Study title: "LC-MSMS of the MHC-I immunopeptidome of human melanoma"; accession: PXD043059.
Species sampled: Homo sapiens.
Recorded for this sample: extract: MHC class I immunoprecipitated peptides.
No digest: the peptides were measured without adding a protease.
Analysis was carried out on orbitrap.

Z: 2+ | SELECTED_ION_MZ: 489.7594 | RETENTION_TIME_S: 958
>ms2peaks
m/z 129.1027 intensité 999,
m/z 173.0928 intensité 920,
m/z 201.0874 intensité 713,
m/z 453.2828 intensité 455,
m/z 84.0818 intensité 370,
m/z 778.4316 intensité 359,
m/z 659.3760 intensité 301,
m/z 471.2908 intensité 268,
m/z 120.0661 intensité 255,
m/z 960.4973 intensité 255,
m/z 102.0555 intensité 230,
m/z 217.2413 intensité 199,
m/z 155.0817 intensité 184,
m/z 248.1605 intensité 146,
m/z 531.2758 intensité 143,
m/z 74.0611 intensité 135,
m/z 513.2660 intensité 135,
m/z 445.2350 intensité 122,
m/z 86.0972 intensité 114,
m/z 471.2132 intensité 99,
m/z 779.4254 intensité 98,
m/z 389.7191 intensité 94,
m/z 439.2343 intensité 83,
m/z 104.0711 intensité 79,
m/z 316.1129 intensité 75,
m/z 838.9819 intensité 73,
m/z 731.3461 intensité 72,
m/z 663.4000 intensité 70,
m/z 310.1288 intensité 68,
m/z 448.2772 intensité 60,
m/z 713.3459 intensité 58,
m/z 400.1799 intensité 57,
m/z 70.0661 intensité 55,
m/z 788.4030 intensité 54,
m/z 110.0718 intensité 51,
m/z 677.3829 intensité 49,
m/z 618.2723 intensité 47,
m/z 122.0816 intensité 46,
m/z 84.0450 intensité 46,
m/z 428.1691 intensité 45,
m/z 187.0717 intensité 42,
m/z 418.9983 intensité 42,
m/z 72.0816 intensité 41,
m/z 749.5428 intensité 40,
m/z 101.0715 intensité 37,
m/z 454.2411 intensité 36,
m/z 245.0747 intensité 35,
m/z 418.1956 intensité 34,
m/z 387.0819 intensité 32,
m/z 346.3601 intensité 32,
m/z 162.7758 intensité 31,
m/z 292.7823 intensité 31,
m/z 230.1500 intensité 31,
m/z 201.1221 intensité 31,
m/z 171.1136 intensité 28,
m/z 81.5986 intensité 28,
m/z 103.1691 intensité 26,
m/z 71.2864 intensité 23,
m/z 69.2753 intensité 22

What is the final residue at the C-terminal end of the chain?
Threonine (T).

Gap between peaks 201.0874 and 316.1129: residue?
A residue mass of 115.0269, that of aspartate (D), matches the observed gap of 115.0255.

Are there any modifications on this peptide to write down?
No reportable modification.

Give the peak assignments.
mz,ion
120.0661,y1+ +T
248.1605,y2+ +K
448.2772,y4+ +SL
663.4000,y6+ +SK
778.4316,y7+ +D
389.7191,y7++
454.2411,y8++ +E
201.0874,b2+ +AE
316.1129,b3+ +D
618.2723,b6+ +SKS
102.0555,y1-H2O+
230.1500,y2-H2O+
445.2350,y8-H2O++
713.3459,b7-H2O+
173.0928,a2+
201.1221,internal-SL
245.0747,internal-ED
418.1956,internal-DSKS
74.0611,imm T
84.0450,imm E-H2O
84.0818,imm K-NH3
86.0972,imm L/I

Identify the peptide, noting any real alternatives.
AEDSKSLKT
Probability: 99%
Competing matches: none